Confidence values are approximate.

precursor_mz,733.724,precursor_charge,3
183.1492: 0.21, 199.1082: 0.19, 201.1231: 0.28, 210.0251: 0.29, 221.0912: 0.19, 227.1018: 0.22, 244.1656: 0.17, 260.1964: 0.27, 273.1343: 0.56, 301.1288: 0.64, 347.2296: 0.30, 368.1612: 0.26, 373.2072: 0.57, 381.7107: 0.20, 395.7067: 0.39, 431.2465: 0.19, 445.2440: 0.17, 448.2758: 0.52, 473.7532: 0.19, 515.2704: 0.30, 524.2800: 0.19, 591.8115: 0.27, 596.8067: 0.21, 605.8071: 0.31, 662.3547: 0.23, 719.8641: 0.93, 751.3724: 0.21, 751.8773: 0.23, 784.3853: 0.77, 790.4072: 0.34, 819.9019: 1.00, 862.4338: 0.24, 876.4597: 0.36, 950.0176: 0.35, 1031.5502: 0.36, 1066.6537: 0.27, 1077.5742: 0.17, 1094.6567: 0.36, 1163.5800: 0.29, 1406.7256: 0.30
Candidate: HYVRPHVGTYLDEAITSIK
Estimated confidence: 0.99
Next best: none
PTMs: none; Backbone bonds with an ion: 14 of 18; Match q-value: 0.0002; Peptide ends: one end was not made by the enzyme; Order taken from the database: V3-H6, I18-K19
Annotated peaks:
| m/z | ion |
|---|---|
| 260.1964 | y2+ |
| 347.2296 | y3+ |
| 448.2758 | y4+ |
| 876.4597 | y8+ |
| 950.0176 | y17++ |
| 1031.5502 | y18++ |
| 301.1288 | b2+ |
| 790.4072 | b6+ |
| 395.7067 | b6++ |
| 445.2440 | b7++ |
| 473.7532 | b8++ |
| 524.2800 | b9++ |
| 605.8071 | b10++ |
| 662.3547 | b11++ |
| 719.8641 | b12++ |
| 784.3853 | b13++ |
| 819.9019 | b14++ |
| 431.2465 | y4-NH3+ |
| 515.2704 | b9-H2O++ |
| 596.8067 | b10-H2O++ |
| 273.1343 | a2+ |
| 201.1231 | int. SI |
| 373.2072 | int. AITS |

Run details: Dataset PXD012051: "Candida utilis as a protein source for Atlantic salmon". Organism(s): Salmo salar. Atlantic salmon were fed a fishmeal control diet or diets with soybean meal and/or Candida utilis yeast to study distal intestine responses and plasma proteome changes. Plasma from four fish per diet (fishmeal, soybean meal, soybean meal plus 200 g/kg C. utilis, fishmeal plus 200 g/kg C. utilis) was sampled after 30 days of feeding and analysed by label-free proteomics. Experimental condition: material: blood plasma. Digest: trypsin. Instrument = Q Exactive.